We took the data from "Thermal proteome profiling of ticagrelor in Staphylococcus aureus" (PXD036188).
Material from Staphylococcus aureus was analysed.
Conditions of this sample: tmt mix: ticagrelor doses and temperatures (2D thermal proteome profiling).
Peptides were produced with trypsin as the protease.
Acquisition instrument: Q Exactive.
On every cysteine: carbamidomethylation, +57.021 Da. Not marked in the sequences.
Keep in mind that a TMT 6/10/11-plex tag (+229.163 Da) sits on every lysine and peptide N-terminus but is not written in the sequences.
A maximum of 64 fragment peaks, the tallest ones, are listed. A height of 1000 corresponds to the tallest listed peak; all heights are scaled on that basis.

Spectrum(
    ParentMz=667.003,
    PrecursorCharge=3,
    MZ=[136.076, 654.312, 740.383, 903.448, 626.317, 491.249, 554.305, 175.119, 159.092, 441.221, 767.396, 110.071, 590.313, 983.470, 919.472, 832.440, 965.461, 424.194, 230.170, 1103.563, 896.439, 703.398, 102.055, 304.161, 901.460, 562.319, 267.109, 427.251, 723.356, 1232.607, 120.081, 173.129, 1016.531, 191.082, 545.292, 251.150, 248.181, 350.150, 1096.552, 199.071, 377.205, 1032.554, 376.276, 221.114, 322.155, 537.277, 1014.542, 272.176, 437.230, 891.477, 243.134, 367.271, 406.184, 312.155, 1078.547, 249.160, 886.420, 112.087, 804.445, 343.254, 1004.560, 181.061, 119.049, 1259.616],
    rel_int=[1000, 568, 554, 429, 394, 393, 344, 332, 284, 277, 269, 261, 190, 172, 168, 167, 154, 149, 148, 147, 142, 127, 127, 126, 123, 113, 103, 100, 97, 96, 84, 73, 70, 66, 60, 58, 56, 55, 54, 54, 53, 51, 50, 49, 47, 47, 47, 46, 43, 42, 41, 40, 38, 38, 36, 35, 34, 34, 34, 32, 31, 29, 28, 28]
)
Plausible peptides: {"M(ox)NYLESLYWIHER": "very high, 99%"}
Modified residues: oxidation on M1
Share of listed intensity explained: 88%
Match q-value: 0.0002
Order not shown by the fragments: none
Annotation: y(1) +R at 175.119, y(2) +E at 304.161, y(3) +H at 441.221, y(3)^2 at 221.114, y(4) +I at 554.305, y(5) +W at 740.383, y(6) +Y at 903.448, y(7) +L at 1016.531, y(8) +S at 1103.563, y(9) +E at 1232.607, b(1) +M(ox) at 377.205, b(2) +N at 491.249, b(3) +Y at 654.312, b(4) +L at 767.396, b(5) +E at 896.439, b(6) +S at 983.470, b(7) +L at 1096.552, b(8) +Y at 1259.616, y(3)-NH3 at 424.194, y(4)-NH3 at 537.277, y(5)-NH3 at 723.356, y(6)-NH3 at 886.420, b(2)-CH4SO at 427.251, b(3)-CH4SO at 590.313, b(4)-CH4SO at 703.398, b(5)-CH4SO at 832.440, b(6)-CH4SO at 919.472, b(6)-H2O at 965.461, b(7)-CH4SO at 1032.554, b(7)-H2O at 1078.547, a(3) at 626.317, internal LE at 243.134, internal IH at 251.150, internal HE at 267.109, internal YW-CO at 322.155, internal YW at 350.150, internal WIH at 437.230, Imm-E at 102.055, Imm-H at 110.071, Imm-R-NH3 at 112.087, Imm-Y at 136.076, Imm-W at 159.092, tag ion at 230.170